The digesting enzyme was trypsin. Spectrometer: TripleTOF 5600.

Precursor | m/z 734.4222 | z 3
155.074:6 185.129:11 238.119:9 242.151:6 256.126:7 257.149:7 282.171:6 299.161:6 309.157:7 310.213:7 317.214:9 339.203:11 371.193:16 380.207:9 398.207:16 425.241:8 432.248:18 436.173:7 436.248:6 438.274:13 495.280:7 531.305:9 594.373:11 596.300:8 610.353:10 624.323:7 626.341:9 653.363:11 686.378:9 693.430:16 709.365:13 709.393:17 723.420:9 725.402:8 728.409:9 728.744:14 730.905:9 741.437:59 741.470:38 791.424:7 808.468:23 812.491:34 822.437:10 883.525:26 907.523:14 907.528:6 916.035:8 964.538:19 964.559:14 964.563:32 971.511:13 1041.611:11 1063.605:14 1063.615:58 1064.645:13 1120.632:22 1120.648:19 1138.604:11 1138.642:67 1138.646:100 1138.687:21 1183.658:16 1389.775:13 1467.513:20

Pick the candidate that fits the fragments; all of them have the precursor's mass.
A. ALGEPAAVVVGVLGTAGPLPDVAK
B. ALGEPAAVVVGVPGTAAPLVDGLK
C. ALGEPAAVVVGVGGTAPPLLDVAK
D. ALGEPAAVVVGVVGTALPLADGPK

Final answer: B, ALGEPAAVVVGVPGTAAPLVDGLK. The matched b and y ions number 12 for A, 18 for B, 13 for C and 10 for D.

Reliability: almost certain
Identified fragments: y(3) = 317.214, y(4) = 432.248, y(5) = 531.305, y(7) = 741.437, y(8) = 812.491, y(9) = 883.525, y(11) = 1041.611, y(12) = 1138.646, y(20) 2+ = 916.035, b(2) = 185.129, b(3) = 242.151, b(4) = 371.193, b(8) = 709.393, b(9) = 808.468, b(10) = 907.523, b(11) = 964.538, b(12) = 1063.615, b(16) = 1389.775, y(12)-H2O = 1120.632, y(13)-H2O 2+ = 610.353, precursor-H2O 3+ = 728.409, precursor-NH3 3+ = 728.744, internal PLV = 310.213, internal PAAV = 339.203, internal PLVD = 425.241, internal PAAVV = 438.274